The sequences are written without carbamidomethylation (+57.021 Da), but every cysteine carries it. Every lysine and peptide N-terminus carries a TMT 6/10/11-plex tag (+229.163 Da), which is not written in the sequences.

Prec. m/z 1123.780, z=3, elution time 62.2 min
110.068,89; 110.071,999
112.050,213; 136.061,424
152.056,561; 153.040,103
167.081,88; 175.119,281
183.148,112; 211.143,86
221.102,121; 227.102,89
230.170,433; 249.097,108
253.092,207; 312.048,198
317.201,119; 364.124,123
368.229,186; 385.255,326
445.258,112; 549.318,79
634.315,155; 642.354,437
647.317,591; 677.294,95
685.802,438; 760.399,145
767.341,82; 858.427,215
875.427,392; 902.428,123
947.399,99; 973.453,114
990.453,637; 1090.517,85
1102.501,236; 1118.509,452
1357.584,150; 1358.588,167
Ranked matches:
1. SQSDLDDQHDYDS(+79.97)VAS(+79.97)DEDTDQEPLR - 65%
2. SQSDLDDQHDY(+79.97)DSVAS(+79.97)DEDTDQEPLR - 30%
Same sequence; the site is what is uncertain.
From protein: ARF GTPase-activating protein GIT1 (GIT1, Q9Y2X7)
Species: Homo sapiens
Measured neutral mass: 3368.318 Da
Peak annotations, taking the likeliest candidate:
110.071 Imm-H
175.119 y1
183.148 internal-PL-CO
211.143 internal-PL
227.102 internal-EP
230.170 intact tag
253.092 internal-HD
317.201 b1
368.229 y3-NH3
385.255 y3
445.258 b2
642.354 y5
647.317 b4
677.294 b10-NH3(2+)
685.802 b10(2+)
760.399 b5
767.341 b11(2+)
858.427 y7
875.427 b6
973.453 y8
990.453 b7
1090.517 a8
1102.501 y9
1118.509 b8
1357.584 y12-H3PO4
1358.588 y12-H3PO4 isotope

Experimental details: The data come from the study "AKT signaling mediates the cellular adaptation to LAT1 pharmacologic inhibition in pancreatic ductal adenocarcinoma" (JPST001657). The sample analysed here came from Homo sapiens. The study asks how pancreatic cancer cells adapt to pharmacologic inhibition of the amino acid transporter LAT1. MIA PaCa-2 cells were treated with the LAT1 inhibitor JPH203, and a second experiment combined it with the AKT inhibitor MK-2206. Each experiment is one TMT-multiplexed set: the phosphoproteomics set was enriched by IMAC and run as several fractions, and the combination set was run as two runs. The peptides result from digestion with trypsin. The instrument used was Q Exactive.